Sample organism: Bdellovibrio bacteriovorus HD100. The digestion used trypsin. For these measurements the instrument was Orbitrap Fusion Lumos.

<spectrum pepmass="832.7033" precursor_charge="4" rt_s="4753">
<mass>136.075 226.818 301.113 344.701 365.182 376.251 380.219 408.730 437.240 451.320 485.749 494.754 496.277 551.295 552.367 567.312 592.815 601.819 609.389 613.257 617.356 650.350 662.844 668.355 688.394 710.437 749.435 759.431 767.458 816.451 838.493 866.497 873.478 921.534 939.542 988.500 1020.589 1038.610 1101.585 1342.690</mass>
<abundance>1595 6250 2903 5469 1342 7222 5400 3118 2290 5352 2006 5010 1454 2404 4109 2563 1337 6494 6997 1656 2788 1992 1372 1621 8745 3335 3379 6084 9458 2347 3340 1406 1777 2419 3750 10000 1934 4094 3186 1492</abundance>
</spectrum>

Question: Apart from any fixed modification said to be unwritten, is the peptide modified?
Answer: Yes. Modification(s): a TMTpro tag on the N-terminus and a TMTpro tag on K30.

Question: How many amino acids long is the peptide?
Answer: 30 residues.

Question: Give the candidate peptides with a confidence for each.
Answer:
- [TMTpro]-APSGAAGGDLTGTYPSPTLATVVTAGTGTK[TMTpro], very high, 99%

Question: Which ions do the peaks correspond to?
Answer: {"y1": 451.320, "y2": 552.367, "y3": 609.389, "y4": 710.437, "y5": 767.458, "y6": 838.493, "y7": 939.542, "y8": 1038.610, "b1": 376.251, "b4": 617.356, "b5": 688.394, "b6": 759.431, "b7": 816.451, "b8": 873.478, "b9": 988.500, "b10": 1101.585, "y7-18": 921.534, "b13-18": 1342.690, "internal AGGD": 301.113, "internal PSPTL": 496.277, "internal PSPTLA": 567.312, "immonium Y": 136.075}

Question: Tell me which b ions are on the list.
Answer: b1, b4, b5, b6, b7, b8, b9 and b10.

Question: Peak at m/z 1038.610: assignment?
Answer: The peak at m/z 1038.610 is assigned to y8, which represents the last 8 residues (VTAGTGTK), charge 1+.

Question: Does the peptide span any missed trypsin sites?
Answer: None were missed.

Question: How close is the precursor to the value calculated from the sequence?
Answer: That is an error of -0.4 ppm, since the calculated m/z is 832.7037.